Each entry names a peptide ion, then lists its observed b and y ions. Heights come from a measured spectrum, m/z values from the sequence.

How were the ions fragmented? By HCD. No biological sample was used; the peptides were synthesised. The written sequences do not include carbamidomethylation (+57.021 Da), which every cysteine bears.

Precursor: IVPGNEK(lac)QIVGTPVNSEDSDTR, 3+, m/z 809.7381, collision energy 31
m/z:175.119 | intensity:5 | ann:y1
m/z:213.160 | intensity:6 | ann:b2
m/z:276.167 | intensity:11 | ann:y2
m/z:367.234 | intensity:1 | ann:b4
m/z:391.194 | intensity:1 | ann:y3
m/z:469.751 | intensity:2 | ann:b8++
m/z:478.226 | intensity:3 | ann:y4
m/z:511.723 | intensity:1 | ann:y9++
m/z:526.293 | intensity:1 | ann:b9++
m/z:560.249 | intensity:8 | ann:y10++
m/z:575.827 | intensity:1 | ann:b10++
m/z:593.253 | intensity:3 | ann:y5
m/z:604.338 | intensity:1 | ann:b11++
m/z:610.320 | intensity:1 | ann:b6
m/z:610.773 | intensity:1 | ann:y11++
m/z:654.862 | intensity:1 | ann:b12++
m/z:688.818 | intensity:1 | ann:y13++
m/z:703.388 | intensity:1 | ann:b13++
m/z:722.295 | intensity:3 | ann:y6
m/z:809.389 | intensity:100 | ann:y15++
m/z:810.436 | intensity:47 | ann:b7
m/z:923.370 | intensity:10 | ann:y8
m/z:938.494 | intensity:8 | ann:b8
m/z:1022.439 | intensity:3 | ann:y9
m/z:1030.990 | intensity:1 | ann:y18++
m/z:1051.578 | intensity:2 | ann:b9
m/z:1059.501 | intensity:1 | ann:y19++
m/z:1108.027 | intensity:1 | ann:y20++
m/z:1119.491 | intensity:16 | ann:y10
m/z:1150.647 | intensity:1 | ann:b10
m/z:1207.668 | intensity:1 | ann:b11
m/z:1220.539 | intensity:1 | ann:y11
m/z:1277.560 | intensity:6 | ann:y12
m/z:1308.716 | intensity:1 | ann:b12
m/z:1376.629 | intensity:2 | ann:y13
m/z:1489.713 | intensity:1 | ann:y14
m/z:1617.771 | intensity:1 | ann:y15

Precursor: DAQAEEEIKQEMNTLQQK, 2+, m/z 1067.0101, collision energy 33
m/z:147.113 | intensity:36 | ann:y1
m/z:315.130 | intensity:96 | ann:b3
m/z:515.210 | intensity:65 | ann:b5
m/z:636.291 | intensity:65 | ann:b11++
m/z:731.405 | intensity:44 | ann:y6
m/z:773.295 | intensity:66 | ann:b7
m/z:862.445 | intensity:49 | ann:y7
m/z:1247.641 | intensity:100 | ann:y10
m/z:1360.725 | intensity:50 | ann:y11

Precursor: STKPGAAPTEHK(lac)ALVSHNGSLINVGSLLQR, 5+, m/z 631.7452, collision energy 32
m/z:175.119 | intensity:26 | ann:y1
m/z:189.087 | intensity:6 | ann:b2
m/z:208.634 | intensity:1 | ann:y3++
m/z:265.176 | intensity:9 | ann:y4++
m/z:271.650 | intensity:1 | ann:b6++
m/z:303.178 | intensity:14 | ann:y2
m/z:308.692 | intensity:1 | ann:y5++
m/z:317.182 | intensity:15 | ann:b3
m/z:337.203 | intensity:4 | ann:y6++
m/z:386.737 | intensity:3 | ann:y7++
m/z:416.262 | intensity:51 | ann:y3
m/z:471.256 | intensity:3 | ann:b5
m/z:529.346 | intensity:18 | ann:y4
m/z:532.294 | intensity:3 | ann:y15+++
m/z:613.330 | intensity:10 | ann:b7
m/z:616.378 | intensity:38 | ann:y5
m/z:639.328 | intensity:8 | ann:b12++
m/z:673.399 | intensity:100 | ann:y6
m/z:674.846 | intensity:1 | ann:b13++
m/z:681.680 | intensity:41 | ann:b20+++
m/z:693.395 | intensity:1 | ann:y19+++
m/z:710.383 | intensity:8 | ann:b8
m/z:719.375 | intensity:32 | ann:b21+++
m/z:757.069 | intensity:12 | ann:b22+++
m/z:772.468 | intensity:13 | ann:y7
m/z:780.923 | intensity:4 | ann:b15++
m/z:795.084 | intensity:25 | ann:b23+++
m/z:811.431 | intensity:3 | ann:b9
m/z:824.439 | intensity:1 | ann:b16++
m/z:828.106 | intensity:2 | ann:b24+++
m/z:847.114 | intensity:5 | ann:b25+++
m/z:886.510 | intensity:6 | ann:y8
m/z:892.968 | intensity:2 | ann:b17++
m/z:940.473 | intensity:1 | ann:b10
m/z:951.514 | intensity:1 | ann:b28+++
m/z:1022.016 | intensity:2 | ann:b20++
m/z:1078.558 | intensity:10 | ann:b21++
m/z:1135.100 | intensity:1 | ann:b22++
m/z:1192.122 | intensity:1 | ann:b23++

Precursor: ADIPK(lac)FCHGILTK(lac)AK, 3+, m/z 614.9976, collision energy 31
m/z:147.113 | intensity:92 | ann:y1
m/z:187.071 | intensity:100 | ann:b2
m/z:218.150 | intensity:49 | ann:y2
m/z:300.155 | intensity:44 | ann:b3
m/z:397.208 | intensity:18 | ann:b4
m/z:418.266 | intensity:21 | ann:y3
m/z:470.285 | intensity:26 | ann:y8++
m/z:519.314 | intensity:30 | ann:y4
m/z:623.834 | intensity:3 | ann:y10++
m/z:632.398 | intensity:67 | ann:y5
m/z:745.482 | intensity:18 | ann:y6
m/z:802.503 | intensity:74 | ann:y7
m/z:886.474 | intensity:8 | ann:y14++
m/z:939.562 | intensity:32 | ann:y8
m/z:1211.588 | intensity:3 | ann:b10

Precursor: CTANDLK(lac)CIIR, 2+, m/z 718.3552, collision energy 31
m/z:175.119 | intensity:100 | ann:y1
m/z:288.203 | intensity:14 | ann:y2
m/z:401.287 | intensity:1 | ann:y3
m/z:587.816 | intensity:5 | ann:y9++
m/z:989.545 | intensity:3 | ann:y7
m/z:1174.625 | intensity:1 | ann:y9

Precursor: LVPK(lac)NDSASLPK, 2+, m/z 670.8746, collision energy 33
m/z:147.113 | intensity:19 | ann:y1
m/z:213.160 | intensity:10 | ann:b2
m/z:244.166 | intensity:55 | ann:y2
m/z:357.250 | intensity:4 | ann:y3
m/z:444.282 | intensity:4 | ann:y4
m/z:515.319 | intensity:2 | ann:y5
m/z:516.272 | intensity:2 | ann:y9++
m/z:549.295 | intensity:5 | ann:b10++
m/z:564.798 | intensity:100 | ann:y10++
m/z:602.351 | intensity:6 | ann:y6
m/z:614.333 | intensity:2 | ann:y11++
m/z:717.378 | intensity:4 | ann:y7
m/z:831.421 | intensity:19 | ann:y8
m/z:984.500 | intensity:2 | ann:b9
m/z:1031.537 | intensity:10 | ann:y9
m/z:1128.589 | intensity:43 | ann:y10

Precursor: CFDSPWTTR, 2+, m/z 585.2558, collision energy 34
m/z:175.119 | intensity:26 | ann:y1
m/z:276.167 | intensity:7 | ann:y2
m/z:308.106 | intensity:17 | ann:b2
m/z:330.677 | intensity:8 | ann:y5++
m/z:377.214 | intensity:13 | ann:y3
m/z:423.133 | intensity:20 | ann:b3
m/z:510.165 | intensity:4 | ann:b4
m/z:563.294 | intensity:13 | ann:y4
m/z:660.346 | intensity:70 | ann:y5
m/z:747.378 | intensity:75 | ann:y6
m/z:862.405 | intensity:100 | ann:y7
m/z:1009.474 | intensity:21 | ann:y8